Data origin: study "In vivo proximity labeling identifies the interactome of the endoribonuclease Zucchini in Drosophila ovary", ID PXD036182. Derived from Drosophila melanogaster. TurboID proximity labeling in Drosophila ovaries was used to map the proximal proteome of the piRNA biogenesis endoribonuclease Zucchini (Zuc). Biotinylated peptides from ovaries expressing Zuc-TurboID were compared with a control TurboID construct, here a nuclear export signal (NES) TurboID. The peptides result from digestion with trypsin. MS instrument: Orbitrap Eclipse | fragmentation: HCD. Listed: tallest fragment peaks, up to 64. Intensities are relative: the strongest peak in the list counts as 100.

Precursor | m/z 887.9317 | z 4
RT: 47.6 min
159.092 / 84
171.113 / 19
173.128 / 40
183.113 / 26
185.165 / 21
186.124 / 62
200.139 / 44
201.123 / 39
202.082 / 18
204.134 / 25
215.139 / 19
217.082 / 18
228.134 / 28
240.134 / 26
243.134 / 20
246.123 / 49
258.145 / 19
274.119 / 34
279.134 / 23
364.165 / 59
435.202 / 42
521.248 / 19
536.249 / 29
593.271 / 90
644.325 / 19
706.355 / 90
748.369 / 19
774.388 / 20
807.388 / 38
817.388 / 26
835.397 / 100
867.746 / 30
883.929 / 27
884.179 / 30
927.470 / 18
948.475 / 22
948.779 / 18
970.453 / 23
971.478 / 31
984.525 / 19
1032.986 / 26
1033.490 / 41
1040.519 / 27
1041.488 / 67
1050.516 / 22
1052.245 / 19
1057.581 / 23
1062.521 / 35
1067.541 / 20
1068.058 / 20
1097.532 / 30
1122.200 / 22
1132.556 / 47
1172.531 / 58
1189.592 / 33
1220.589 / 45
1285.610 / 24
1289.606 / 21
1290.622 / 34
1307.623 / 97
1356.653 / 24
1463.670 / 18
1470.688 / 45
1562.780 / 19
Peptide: K[+57.0215]SEIEYYAMLAKTEVQHYSGTNIELGTAC[+57.0215]GK 80%; or [+57.0215]-KSEIEYYAMLAKTEVQHYSGTNIELGTAC[+57.0215]GK 5%
Fragment matches (first sequence):
159.092 / 84 (?)
171.113 / 19 (internal-LG)
173.128 / 40 (?)
183.113 / 26 (?)
185.165 / 21 (?)
186.124 / 62 (y_2-H2O)
200.139 / 44 (internal-AK)
201.123 / 39 (?)
202.082 / 18 (?)
204.134 / 25 (y_2)
215.139 / 19 (internal-EI-CO)
217.082 / 18 (internal-SE)
228.134 / 28 (internal-VQ)
240.134 / 26 (?)
243.134 / 20 (internal-EI)
246.123 / 49 (?)
258.145 / 19 (b_4 2+)
274.119 / 34 (?)
279.134 / 23 (?)
364.165 / 59 (y_3)
435.202 / 42 (y_4)
521.248 / 19 (b_8 2+)
536.249 / 29 (y_5)
593.271 / 90 (y_6)
644.325 / 19 (b_5)
706.355 / 90 (y_7)
748.369 / 19 (?)
774.388 / 20 (?)
807.388 / 38 (b_6)
817.388 / 26 (y_8-H2O)
835.397 / 100 (y_8)
867.746 / 30 (b_22 3+)
883.929 / 27 (?)
884.179 / 30 (?)
927.470 / 18 (?)
948.475 / 22 (y_9)
948.779 / 18 (?)
970.453 / 23 (b_7)
971.478 / 31 (b_16 2+)
984.525 / 19 (?)
1032.986 / 26 (y_19 2+)
1033.490 / 41 (y_19 2+ isotope)
1040.519 / 27 (?)
1041.488 / 67 (b_8)
1050.516 / 22 (?)
1052.245 / 19 (?)
1057.581 / 23 (?)
1062.521 / 35 (y_10)
1067.541 / 20 (?)
1068.058 / 20 (?)
1097.532 / 30 (?)
1122.200 / 22 (?)
1132.556 / 47 (y_21 2+)
1172.531 / 58 (b_9)
1189.592 / 33 (?)
1220.589 / 45 (y_12)
1285.610 / 24 (b_10)
1289.606 / 21 (y_13-H2O)
1290.622 / 34 (?)
1307.623 / 97 (y_13)
1356.653 / 24 (b_11)
1463.670 / 18 (?)
1470.688 / 45 (y_14)
1562.780 / 19 (?)